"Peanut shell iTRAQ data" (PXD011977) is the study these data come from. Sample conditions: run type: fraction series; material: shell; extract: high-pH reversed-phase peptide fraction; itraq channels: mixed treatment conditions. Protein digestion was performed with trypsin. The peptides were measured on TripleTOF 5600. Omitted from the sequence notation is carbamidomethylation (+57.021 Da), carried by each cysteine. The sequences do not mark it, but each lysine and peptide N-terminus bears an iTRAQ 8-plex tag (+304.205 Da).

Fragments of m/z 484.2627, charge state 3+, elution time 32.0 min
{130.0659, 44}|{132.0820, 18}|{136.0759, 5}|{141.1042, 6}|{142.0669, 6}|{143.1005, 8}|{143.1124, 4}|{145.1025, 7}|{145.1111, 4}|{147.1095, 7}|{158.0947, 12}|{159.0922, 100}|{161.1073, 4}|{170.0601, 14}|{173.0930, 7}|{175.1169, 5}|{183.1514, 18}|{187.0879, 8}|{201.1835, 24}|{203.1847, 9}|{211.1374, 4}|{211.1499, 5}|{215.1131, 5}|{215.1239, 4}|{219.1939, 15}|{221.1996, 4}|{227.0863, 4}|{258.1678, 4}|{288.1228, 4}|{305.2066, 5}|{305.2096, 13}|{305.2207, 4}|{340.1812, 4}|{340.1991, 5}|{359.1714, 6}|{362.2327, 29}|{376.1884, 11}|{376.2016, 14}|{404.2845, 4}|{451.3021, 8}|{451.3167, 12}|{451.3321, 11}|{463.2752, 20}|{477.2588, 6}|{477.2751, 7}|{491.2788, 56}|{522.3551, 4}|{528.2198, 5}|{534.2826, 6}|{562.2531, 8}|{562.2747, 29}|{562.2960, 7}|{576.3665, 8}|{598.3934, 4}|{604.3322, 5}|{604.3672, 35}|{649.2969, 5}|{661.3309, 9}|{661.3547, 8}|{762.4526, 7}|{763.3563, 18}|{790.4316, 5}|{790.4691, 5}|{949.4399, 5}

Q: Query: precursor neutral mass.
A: Applying (m/z − 1.00728) × 3 yields 1449.766 Da.

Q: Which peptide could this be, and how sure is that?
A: {"GELWVWGSGR": "firm"}

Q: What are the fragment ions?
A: 159.09 is W immonium, 491.28 is b2, 604.37 is b3, 362.23 is b1, 562.27 is y5, 463.28 is a2, 305.21 is tag ion, 158.09 is y1-NH3, 376.19 is y4, 661.33 is y6, 576.37 is a3, 359.17 is y4-NH3, 215.11 is y2-NH3, 790.43 is b4, 175.12 is y1